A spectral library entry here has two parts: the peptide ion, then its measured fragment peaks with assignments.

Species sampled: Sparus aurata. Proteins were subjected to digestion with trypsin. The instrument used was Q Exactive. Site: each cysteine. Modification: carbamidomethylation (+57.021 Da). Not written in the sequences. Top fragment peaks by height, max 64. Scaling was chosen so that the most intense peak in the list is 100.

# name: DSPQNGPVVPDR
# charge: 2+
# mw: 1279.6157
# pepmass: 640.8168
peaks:
101.071 = 56 (immonium Q)
102.055 = 33
104.053 = 19
110.071 = 33
112.086 = 16 (immonium R-NH3)
115.086 = 25
120.080 = 32
129.065 = 23
129.102 = 52
130.086 = 23
136.075 = 15
144.331 = 10
147.112 = 44
157.060 = 10
159.075 = 19
166.085 = 24
175.070 = 14 (a(2))
175.118 = 67 (y(1))
185.164 = 51
187.070 = 15
187.143 = 27
197.127 = 34
198.122 = 15
201.122 = 10
202.081 = 13
209.090 = 12
213.159 = 40
215.138 = 43
225.122 = 19
226.117 = 64
230.075 = 11
240.096 = 13
243.107 = 12
244.165 = 18
247.109 = 13
276.153 = 11
287.653 = 11
340.160 = 22 (int PQN)
370.169 = 11 (y(3)-NH3)
387.196 = 100 (y(3))
422.212 = 19
470.738 = 58
474.238 = 12
486.263 = 17 (y(4))
510.228 = 10
517.257 = 12
518.255 = 15
531.270 = 39 (y(10)-NH3^2)
539.783 = 59 (y(10)^2)
577.286 = 13
611.294 = 17
635.300 = 32
635.633 = 25
635.969 = 21
665.319 = 10
682.384 = 39 (y(6))
739.405 = 63 (y(7))
780.344 = 11
843.415 = 32
853.448 = 63 (y(8))
882.905 = 15
909.399 = 13
940.468 = 47
981.495 = 14
Match confidence: 99%

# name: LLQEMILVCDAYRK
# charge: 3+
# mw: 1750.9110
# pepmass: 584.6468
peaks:
129.102 = 97 (y(1)-H2O)
130.086 = 32 (y(1)-NH3)
136.075 = 64 (immonium Y)
143.117 = 34
147.112 = 59 (y(1))
155.081 = 19
157.133 = 14
158.091 = 13
159.076 = 13
159.091 = 29
169.133 = 34
171.112 = 21
173.128 = 28
175.118 = 50
183.076 = 18
183.112 = 17
185.164 = 35
197.128 = 25
199.180 = 100 (a(2))
200.102 = 21
201.123 = 67
212.102 = 13
213.159 = 21
215.138 = 25
217.136 = 24
227.174 = 26 (b(2))
228.133 = 17
229.118 = 27
232.140 = 14
233.164 = 18
242.149 = 24
244.165 = 36
258.108 = 27
260.196 = 16
288.201 = 16
389.148 = 19 (int QEM)
406.689 = 14 (y(6)^2)
460.238 = 26
485.206 = 14
505.235 = 42
512.766 = 16 (y(8)^2)
537.313 = 16 (y(4))
563.291 = 14
569.305 = 16 (y(9)^2)
618.320 = 33
637.314 = 21
652.342 = 17 (y(5))
669.315 = 17
679.330 = 23
692.879 = 16
743.867 = 35
749.360 = 15
754.376 = 18 (y(12)-H2O^2)
754.872 = 26 (y(12)-H2O^2 iso1)
757.407 = 19
770.373 = 18
776.367 = 22
805.937 = 14
812.368 = 71 (y(6))
822.421 = 17
888.448 = 14
911.437 = 51 (y(7))
919.470 = 16
1024.521 = 61 (y(8))
Match confidence: 99%